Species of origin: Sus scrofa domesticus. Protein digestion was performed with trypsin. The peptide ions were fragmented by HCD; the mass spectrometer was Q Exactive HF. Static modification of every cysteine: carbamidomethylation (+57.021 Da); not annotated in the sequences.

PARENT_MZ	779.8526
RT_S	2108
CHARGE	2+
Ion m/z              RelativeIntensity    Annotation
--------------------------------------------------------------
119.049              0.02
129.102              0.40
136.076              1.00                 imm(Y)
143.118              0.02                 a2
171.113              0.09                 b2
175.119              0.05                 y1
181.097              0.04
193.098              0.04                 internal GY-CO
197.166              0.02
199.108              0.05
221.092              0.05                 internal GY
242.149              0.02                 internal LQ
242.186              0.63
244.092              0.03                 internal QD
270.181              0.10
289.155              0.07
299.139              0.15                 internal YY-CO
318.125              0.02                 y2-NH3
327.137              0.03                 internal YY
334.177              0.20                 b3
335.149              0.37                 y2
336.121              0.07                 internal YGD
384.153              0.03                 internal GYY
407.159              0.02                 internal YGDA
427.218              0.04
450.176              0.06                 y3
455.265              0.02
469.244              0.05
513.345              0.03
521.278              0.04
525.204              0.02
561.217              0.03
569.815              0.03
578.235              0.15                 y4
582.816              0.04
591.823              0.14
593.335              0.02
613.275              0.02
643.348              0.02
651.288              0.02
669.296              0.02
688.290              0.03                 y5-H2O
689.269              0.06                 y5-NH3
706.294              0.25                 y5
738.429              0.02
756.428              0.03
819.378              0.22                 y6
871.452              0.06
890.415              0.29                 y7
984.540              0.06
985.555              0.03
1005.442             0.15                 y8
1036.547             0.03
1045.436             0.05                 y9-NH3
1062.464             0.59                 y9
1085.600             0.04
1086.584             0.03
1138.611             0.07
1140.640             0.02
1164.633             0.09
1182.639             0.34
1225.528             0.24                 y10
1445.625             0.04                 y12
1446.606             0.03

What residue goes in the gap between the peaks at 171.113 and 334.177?
The gap equals 163.064 and corresponds to tyrosine (Y), which has a residue mass of 163.063.

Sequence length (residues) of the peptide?
13 amino acid residues.

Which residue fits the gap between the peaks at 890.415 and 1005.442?
The residue matching the gap of 115.027 is aspartate (D), residue mass 115.027.

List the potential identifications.
* LGYYGDALQQDCR (confidence 0.99)

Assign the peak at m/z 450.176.
The peak at m/z 450.176 comes from y3, that is, the last 3 residues (DCR), charge 1+.

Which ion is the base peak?
The peak at m/z 136.076 is assigned to imm(Y), which represents the immonium ion of tyrosine.

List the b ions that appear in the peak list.
b2 and b3.

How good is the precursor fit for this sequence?
Calculated m/z 779.8514 implies an error of +1.6 ppm.